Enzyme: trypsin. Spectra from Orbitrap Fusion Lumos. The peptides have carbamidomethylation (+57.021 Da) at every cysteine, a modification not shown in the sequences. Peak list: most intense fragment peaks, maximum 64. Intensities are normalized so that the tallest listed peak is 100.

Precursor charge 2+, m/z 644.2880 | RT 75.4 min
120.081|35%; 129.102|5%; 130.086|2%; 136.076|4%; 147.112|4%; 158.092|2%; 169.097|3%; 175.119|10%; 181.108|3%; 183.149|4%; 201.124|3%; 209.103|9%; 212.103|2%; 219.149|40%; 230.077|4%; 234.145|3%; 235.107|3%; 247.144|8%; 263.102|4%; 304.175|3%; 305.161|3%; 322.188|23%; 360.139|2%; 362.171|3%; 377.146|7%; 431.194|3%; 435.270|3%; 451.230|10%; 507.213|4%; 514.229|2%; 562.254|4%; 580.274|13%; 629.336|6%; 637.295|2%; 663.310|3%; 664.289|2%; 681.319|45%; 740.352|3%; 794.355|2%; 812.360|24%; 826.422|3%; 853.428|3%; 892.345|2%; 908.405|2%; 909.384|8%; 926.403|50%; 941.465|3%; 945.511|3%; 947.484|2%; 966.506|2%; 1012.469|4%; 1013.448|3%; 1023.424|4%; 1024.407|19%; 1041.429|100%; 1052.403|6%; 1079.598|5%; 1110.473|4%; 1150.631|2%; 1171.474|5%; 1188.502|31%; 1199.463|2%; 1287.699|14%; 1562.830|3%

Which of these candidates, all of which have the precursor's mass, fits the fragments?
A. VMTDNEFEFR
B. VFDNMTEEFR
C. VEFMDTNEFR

B fits best. How many b and y ions does each candidate match? 4 for A, 11 for B and 4 for C.

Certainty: 99%
Fragment matches: 120.081: imm. F; 158.092: y1-NH3; 175.119: y1; 219.149: a2; 230.077: int(DN); 235.107: int(FD-CO); 247.144: b2; 263.102: int(FD); 304.175: y2-H2O; 305.161: y2-NH3; 322.188: y2; 360.139: int(TEE); 362.171: b3; 377.146: int(FDN); 451.230: y3; 580.274: y4; 663.310: y5-H2O; 664.289: y5-NH3; 681.319: y5; 794.355: y6-H2O; 812.360: y6; 909.384: y7-NH3; 926.403: y7; 1023.424: y8-H2O; 1024.407: y8-NH3; 1041.429: y8; 1171.474: y9-NH3; 1188.502: y9